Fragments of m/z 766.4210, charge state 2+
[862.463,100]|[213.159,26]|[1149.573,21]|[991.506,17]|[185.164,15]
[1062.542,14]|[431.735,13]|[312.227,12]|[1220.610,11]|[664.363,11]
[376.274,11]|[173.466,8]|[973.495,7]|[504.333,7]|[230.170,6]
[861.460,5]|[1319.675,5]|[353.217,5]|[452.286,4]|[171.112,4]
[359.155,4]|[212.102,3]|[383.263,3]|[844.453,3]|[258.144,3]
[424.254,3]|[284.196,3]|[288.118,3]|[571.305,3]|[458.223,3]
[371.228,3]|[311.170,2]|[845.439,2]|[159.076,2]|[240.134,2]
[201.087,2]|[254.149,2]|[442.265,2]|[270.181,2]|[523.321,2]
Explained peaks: y1 376.274; y2 504.333; y3 664.363; y5 862.463; y6 991.506; y7 1062.542; y8 1149.573; y9 1220.610; y10 1319.675; b2 213.159; b3 312.227; b4 383.263; y5-H2O 844.453; y5-NH3 845.439; y6-H2O 973.495; b5-H2O 452.286; b6-H2O 523.321; a2 185.164; internal AS 159.076; internal VA 171.112; internal AE 201.087; internal VAS-H2O 240.134; internal VAS 258.144; internal VVA 270.181; internal SAE 288.118; internal ASAE 359.155; tag ion 230.170
Possible identities: {"LVVASAEPTC[+57.0215]QK[+229.1629]": 0.99}
PTMs: carbamidomethylation on C10 and a TMT 6/10/11-plex tag on K12
Elemental formula: C63[13C]4H115N16[15N]O21S
Explained intensity: 85%
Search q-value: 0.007
Taxon: Chaetomium thermophilum
Precursor neutral mass: 1530.827 Da
Residues whose order the peaks leave open: L1-V2, P8-T9

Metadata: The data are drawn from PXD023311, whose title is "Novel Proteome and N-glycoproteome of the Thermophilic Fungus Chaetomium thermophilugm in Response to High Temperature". Species sampled: Thermochaetoides thermophila. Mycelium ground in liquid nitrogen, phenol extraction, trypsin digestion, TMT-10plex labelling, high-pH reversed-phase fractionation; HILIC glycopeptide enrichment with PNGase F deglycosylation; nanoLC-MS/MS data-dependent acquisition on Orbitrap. Sample details: strain: CGMCC 3.17990; material: mycelium; medium: CCM medium; time: 3 days growth; temperature: 30, 50 and 55 °C mixed in one TMT set; fraction: 1. Proteolysis was carried out with trypsin. Fragment spectra were generated by HCD and measured on Q Exactive Plus.